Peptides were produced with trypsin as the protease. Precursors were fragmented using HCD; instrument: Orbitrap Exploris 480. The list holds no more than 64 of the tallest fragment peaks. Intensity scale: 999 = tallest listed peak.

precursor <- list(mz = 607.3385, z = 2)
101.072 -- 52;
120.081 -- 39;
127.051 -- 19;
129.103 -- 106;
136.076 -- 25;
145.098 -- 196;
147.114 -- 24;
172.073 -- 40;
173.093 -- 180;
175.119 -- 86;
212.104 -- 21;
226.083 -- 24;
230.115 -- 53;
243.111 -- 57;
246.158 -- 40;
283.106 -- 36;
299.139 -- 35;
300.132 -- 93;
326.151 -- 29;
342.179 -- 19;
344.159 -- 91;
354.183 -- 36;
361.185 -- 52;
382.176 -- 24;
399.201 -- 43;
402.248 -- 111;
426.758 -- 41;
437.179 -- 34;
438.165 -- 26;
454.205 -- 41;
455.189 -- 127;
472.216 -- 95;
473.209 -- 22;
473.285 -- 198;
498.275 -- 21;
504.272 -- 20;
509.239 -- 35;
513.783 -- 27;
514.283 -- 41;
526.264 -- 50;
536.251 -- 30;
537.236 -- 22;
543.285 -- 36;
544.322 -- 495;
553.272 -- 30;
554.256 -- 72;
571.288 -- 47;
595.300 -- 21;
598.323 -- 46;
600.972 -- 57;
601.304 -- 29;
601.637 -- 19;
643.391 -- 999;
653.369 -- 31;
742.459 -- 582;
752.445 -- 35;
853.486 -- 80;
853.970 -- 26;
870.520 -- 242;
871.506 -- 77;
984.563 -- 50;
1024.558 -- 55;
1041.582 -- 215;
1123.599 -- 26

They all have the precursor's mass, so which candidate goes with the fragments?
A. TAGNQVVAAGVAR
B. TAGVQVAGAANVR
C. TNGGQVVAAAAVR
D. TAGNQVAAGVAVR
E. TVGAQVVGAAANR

Answer: A
Matched b and y ions by option: 15 for A, 5 for B, 1 for C, 11 for D and 1 for E.

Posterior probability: 99%
Ion assignments: 101.072 is immonium Q, 145.098 is a2, 172.073 is internal GN, 173.093 is b2, 175.119 is y1, 212.104 is b3-H2O, 230.115 is b3, 243.111 is internal NQ, 246.158 is y2, 300.132 is internal GNQ, 326.151 is b4-H2O, 342.179 is internal NQV, 344.159 is b4, 399.201 is internal GNQV, 402.248 is y4, 454.205 is b5-H2O, 455.189 is b5-NH3, 472.216 is b5, 473.285 is y5, 544.322 is y6, 553.272 is b6-H2O, 554.256 is b6-NH3, 571.288 is b6, 643.391 is y7, 742.459 is y8, 853.486 is y9-NH3, 870.520 is y9, 984.563 is y10, 1024.558 is y11-NH3, 1041.582 is y11